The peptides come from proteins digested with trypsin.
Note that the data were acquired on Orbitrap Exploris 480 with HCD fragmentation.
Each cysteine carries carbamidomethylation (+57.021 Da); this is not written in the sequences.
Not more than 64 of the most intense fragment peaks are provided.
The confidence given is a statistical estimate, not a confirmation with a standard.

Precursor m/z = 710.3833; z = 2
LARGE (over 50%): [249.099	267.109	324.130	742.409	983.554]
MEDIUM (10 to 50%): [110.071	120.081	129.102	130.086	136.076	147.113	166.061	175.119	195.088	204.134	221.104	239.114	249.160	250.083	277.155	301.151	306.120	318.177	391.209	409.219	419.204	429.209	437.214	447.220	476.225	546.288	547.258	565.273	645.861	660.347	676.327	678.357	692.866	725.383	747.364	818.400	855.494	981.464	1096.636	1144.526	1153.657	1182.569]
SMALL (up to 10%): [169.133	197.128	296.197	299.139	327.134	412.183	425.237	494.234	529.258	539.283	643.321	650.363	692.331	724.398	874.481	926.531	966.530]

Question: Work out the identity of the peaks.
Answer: {"147.113": "y1 +K", "204.134": "y2 +G", "318.177": "y3 +N", "447.220": "y4 +E", "546.288": "y5 +V", "742.409": "y7 +PV", "855.494": "y8 +L", "926.531": "y9 +A", "983.554": "y10 +G", "1096.636": "y11 +I", "1153.657": "y12 +G", "645.861": "y13++ +H", "267.109": "b2 +EH", "324.130": "b3 +G", "437.214": "b4 +I", "494.234": "b5 +G", "565.273": "b6 +A", "678.357": "b7 +L", "874.481": "b9 +PV", "129.102": "y1-H2O", "130.086": "y1-NH3", "301.151": "y3-NH3", "429.209": "y4-H2O", "529.258": "y5-NH3", "724.398": "y7-H2O", "725.383": "y7-NH3", "966.530": "y10-NH3", "249.099": "b2-H2O", "306.120": "b3-H2O", "419.204": "b4-H2O", "476.225": "b5-H2O", "547.258": "b6-H2O", "660.347": "b7-H2O", "239.114": "a2", "409.219": "a4", "650.363": "a7", "169.133": "int. PV-CO", "195.088": "int. HG", "197.128": "int. PV", "296.197": "int. PVV", "425.237": "int. PVVE", "539.283": "int. PVVEN", "110.071": "imm(H)"}

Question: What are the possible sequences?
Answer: {"EHGIGALPVVENGK": 0.99}

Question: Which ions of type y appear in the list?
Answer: y1, y2, y3, y4, y5, y7, y8, y9, y10, y11, y12 and y13.

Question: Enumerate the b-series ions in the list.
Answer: b2, b3, b4, b5, b6, b7 and b9.